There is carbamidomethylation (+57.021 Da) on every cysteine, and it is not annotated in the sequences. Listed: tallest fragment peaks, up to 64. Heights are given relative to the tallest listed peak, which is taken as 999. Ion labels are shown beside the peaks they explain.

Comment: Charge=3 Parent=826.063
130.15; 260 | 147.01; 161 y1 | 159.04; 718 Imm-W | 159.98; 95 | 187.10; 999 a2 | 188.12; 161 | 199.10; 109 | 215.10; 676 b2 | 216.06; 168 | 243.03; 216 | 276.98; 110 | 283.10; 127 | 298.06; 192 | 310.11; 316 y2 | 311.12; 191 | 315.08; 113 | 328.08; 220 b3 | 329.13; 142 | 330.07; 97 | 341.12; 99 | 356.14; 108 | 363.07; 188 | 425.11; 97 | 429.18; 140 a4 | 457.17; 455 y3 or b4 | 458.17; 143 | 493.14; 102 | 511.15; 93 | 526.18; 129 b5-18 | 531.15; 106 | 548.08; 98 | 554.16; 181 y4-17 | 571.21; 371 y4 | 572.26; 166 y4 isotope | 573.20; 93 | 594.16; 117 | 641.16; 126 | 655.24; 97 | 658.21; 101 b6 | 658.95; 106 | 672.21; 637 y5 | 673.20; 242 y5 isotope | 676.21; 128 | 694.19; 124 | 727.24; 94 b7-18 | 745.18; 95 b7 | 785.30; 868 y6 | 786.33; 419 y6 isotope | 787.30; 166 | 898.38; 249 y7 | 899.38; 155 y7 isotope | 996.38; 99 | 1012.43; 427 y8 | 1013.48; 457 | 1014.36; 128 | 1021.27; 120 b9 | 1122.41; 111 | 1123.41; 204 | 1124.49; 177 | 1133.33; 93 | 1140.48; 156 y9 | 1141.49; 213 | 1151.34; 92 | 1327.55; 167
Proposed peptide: TLIESNSM[+15.9949]EEWQNLLTNFYK
Confidence: 99%
Modified residues: oxidation on M8 | Chemical formula: C110H166N26O37S | Monoisotopic mass: 2475.1628 Da | Intensity explained: 59% | Bond coverage: 13 of 19 | Source protein: Protein serine/threonine phosphatase (Tery_3509, Q10YS5) | Protein's organism: Trichodesmium erythraeum | Order taken from the database: T1-L2, E4-N6, M8-E9, E10-W11, N17-F18

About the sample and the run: Organism of origin: Trichodesmium erythraeum IMS101. Trichodesmium erythraeum IMS101 was grown under replete, iron-limited, phosphorus-limited and Fe/P co-limited conditions. Cell lines had been selected under 380 or 750 ppm CO2 for about 7 years. The study compares label-free proteomes across nutrient and CO2 treatments with three biological replicates each. The sample: strain: IMS101. Protease: trypsin. The measurements were made on Orbitrap Fusion. Expect fragment mass errors of up to 0.5 m/z.